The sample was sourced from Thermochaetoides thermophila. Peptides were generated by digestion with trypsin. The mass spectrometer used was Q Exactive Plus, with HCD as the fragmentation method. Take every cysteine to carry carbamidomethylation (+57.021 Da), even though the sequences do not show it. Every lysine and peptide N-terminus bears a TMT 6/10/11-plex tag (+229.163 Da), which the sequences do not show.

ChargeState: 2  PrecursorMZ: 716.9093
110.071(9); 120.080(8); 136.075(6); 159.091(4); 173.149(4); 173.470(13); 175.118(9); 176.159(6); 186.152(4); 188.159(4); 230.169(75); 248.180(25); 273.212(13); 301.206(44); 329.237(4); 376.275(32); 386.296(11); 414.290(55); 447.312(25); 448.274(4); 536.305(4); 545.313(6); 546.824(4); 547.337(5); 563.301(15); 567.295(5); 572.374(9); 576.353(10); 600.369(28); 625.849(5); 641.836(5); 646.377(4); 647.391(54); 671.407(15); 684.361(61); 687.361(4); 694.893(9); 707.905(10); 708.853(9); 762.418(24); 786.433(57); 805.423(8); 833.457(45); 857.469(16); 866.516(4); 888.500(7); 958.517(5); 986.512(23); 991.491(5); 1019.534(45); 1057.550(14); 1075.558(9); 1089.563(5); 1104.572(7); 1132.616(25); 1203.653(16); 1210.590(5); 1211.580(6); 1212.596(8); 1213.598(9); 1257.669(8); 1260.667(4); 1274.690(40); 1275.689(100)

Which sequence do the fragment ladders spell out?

Precursor neutral mass is 1431.804 Da (m/z 716.9093, charge state 2+).

y ladder (C-terminus first), start = water + proton (19.018):
y1 376.275: +357.257 = K(+229.16)
y2 447.312: +71.037 = A
y3 576.353: +129.041 = E
y4 647.391: +71.038 = A
y5 762.418: +115.027 = D
y6 833.457: +71.039 = A
y7 1019.534: +186.077 = W
y8 1132.616: +113.082 = L/I
From the last y ion up to MH+: 300.20 = A with the terminal +229.16

Reading from the N-terminal end, the b series starts at a proton (1.007):
b1 301.206: +300.199 = A with the terminal +229.16
b2 414.290: +113.084 = L/I
b3 600.369: +186.079 = W
b4 671.407: +71.038 = A
b5 786.433: +115.026 = D
b6 857.469: +71.036 = A
b7 986.512: +129.043 = E
b8 1057.550: +71.038 = A
The gap from the last b ion to the whole peptide (MH+, less water) is 357.25, which corresponds to K(+229.16)

Spectrum assigned to ALWADAEAK (calc. 1431.813 Da). The masses do not tell L from I, so that choice is not read from the ladders.

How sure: 99%
Peak assignments: 159.091 is imm. W | 230.169 is tag ion | 273.212 is a1 | 301.206 is b1 | 376.275 is y1 | 386.296 is a2 | 414.290 is b2 | 447.312 is y2 | 572.374 is a3 | 576.353 is y3 | 600.369 is b3 | 647.391 is y4 | 671.407 is b4 | 707.905 is precursor-H2O 2+ | 762.418 is y5 | 786.433 is b5 | 833.457 is y6 | 857.469 is b6 | 958.517 is a7 | 986.512 is b7 | 1019.534 is y7 | 1057.550 is b8 | 1132.616 is y8